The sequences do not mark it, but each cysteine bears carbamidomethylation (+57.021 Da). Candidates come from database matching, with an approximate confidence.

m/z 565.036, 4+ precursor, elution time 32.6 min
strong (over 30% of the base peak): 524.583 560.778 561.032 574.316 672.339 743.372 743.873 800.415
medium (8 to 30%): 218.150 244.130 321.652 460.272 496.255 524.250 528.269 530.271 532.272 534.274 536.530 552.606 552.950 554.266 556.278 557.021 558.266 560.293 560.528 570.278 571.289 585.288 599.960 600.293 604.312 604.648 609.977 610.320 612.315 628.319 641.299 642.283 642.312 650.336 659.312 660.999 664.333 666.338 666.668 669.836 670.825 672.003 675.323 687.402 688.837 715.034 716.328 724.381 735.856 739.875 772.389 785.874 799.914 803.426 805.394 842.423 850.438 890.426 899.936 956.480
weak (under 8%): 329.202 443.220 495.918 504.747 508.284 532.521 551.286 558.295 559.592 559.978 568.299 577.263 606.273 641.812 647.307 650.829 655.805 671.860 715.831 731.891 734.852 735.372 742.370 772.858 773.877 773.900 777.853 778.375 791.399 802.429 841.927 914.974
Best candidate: DKWQTLFDRHQDLNLEAK (very high)
Modifications: none
Chemical formula: C100H153N29O31
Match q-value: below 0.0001
Precursor neutral mass: 2256.115 Da
Interpreted peaks:
  218.150 y2
  460.272 y4
  574.316 y5
  687.402 y6
  802.429 y7
  534.274 y9++
  669.836 y11++
  743.372 y12++
  495.918 y12+++
  799.914 y13++
  850.438 y14++
  609.977 y15+++
  672.003 y16+++
  244.130 b2
  558.266 b4
  659.312 b5
  772.389 b6
  664.333 b10++
  443.220 b10+++
  785.874 b12++
  524.250 b12+++
  842.423 b13++
  599.960 b14+++
  734.852 y12-NH3++
  791.399 y13-NH3++
  841.927 y14-NH3++
  641.299 b5-H2O
  642.283 b5-NH3
  321.652 b5-NH3++
  655.805 b10-NH3++
  890.426 b14-H2O++
  530.271 a4
  560.528 parent-H2O++++
  560.778 parent-NH3++++
  524.583 b12+++ 13C
  561.032 parent-NH3++++ 13C
  600.293 b14+++ 13C
  672.339 y16+++ 13C
  743.873 y12++ 13C
  800.415 y13++ 13C

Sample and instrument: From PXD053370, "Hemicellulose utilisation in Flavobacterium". The sample was obtained from Flavobacterium sp. F52. Whole-cell proteomics of Flavobacterium strains grown on xyloglucan versus glucose as sole carbon source to identify the machinery for xyloglucan utilisation. Triplicate cultures were compared by label-free quantification, revealing an induced polysaccharide utilisation locus (XyGUL). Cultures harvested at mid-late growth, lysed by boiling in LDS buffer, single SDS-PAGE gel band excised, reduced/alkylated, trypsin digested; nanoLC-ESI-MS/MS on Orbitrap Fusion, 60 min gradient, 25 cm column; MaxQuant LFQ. The proteins were cleaved with trypsin. Instrument used: Orbitrap Fusion.